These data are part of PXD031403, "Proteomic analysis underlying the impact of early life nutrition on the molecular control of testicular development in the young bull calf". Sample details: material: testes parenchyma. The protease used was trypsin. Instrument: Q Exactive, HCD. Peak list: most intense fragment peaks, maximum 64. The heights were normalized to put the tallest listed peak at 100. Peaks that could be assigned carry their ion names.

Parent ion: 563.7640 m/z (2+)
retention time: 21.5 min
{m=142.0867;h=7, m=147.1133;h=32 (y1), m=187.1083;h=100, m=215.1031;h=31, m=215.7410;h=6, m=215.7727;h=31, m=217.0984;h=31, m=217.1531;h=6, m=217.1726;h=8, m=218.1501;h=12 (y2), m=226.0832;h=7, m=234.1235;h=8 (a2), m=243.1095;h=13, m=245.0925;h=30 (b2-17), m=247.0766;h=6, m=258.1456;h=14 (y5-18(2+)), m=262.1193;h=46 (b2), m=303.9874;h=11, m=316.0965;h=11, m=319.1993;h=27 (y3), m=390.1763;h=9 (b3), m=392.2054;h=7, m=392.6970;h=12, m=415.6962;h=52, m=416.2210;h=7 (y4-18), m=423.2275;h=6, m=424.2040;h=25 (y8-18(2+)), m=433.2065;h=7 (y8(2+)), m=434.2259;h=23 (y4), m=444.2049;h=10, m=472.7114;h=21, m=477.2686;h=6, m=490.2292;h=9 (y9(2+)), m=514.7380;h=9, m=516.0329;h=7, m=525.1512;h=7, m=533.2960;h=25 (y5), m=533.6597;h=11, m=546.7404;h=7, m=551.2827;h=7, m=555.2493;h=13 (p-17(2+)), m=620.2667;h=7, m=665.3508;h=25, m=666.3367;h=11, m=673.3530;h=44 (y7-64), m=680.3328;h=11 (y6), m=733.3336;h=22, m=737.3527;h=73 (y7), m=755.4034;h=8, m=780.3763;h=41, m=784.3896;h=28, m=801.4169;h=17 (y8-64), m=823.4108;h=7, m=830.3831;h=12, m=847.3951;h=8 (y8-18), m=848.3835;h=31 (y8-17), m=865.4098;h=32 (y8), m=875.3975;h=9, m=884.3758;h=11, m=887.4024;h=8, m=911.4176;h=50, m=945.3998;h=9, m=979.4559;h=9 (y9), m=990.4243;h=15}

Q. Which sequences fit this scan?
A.
- FNQGM(+15.99)VDTAK (prob. 0.99)

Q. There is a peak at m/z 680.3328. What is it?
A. m/z 680.3328 is identified as y6, representing the last 6 residues (MVDTAK), charge 1+.